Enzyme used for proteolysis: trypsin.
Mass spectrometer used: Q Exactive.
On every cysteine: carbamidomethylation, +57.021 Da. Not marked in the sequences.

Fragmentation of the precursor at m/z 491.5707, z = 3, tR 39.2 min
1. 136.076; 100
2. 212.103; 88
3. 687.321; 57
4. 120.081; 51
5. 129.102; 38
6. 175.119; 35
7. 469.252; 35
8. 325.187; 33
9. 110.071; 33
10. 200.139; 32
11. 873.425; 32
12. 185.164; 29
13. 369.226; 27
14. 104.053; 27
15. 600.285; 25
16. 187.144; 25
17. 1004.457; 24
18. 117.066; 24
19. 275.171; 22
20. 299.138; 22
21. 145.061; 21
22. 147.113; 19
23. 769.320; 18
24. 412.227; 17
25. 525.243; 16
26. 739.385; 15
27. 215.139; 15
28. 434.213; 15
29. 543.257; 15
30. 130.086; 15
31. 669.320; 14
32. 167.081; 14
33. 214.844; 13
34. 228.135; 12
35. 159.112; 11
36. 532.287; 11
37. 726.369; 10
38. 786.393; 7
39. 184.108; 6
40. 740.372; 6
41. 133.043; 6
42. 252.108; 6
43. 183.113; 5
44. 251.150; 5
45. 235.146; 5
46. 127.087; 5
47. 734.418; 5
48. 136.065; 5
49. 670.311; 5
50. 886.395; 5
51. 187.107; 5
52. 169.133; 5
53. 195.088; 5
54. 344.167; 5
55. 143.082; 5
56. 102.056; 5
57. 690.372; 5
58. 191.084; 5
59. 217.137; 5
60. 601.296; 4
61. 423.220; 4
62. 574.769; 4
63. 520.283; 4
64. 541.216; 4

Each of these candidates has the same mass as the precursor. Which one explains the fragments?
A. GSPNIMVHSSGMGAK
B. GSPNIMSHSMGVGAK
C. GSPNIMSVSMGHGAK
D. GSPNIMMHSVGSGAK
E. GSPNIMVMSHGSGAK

Option C. Matching the b and y ions to the spectrum gives 6 for A, 8 for B, 11 for C, 6 for D and 6 for E.

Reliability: confident
Ions assigned: 104.053 [imm. M]; 110.071 [imm. H]; 117.066 [a2]; 129.102 [y1-H2O]; 130.086 [y1-NH3]; 145.061 [b2]; 147.113 [y1]; 200.139 [y2-H2O]; 252.108 [internal GHG]; 275.171 [y3]; 299.138 [internal SPN]; 325.187 [internal PNI]; 344.167 [y7^2]; 412.227 [y4]; 469.252 [y5]; 543.257 [internal PNIMS]; 600.285 [b6]; 669.320 [y7-H2O]; 687.321 [b7]; 786.393 [b8]; 873.425 [b9]; 1004.457 [b10]
Further peaks fit a co-eluting peptide: YYVYCGHYPPR, charge 3, m/z 492.22; its peaks: 175.119 [y1]; 369.226 [y3]; 532.287 [y4]; 726.369 [y6]; 886.395 [y7]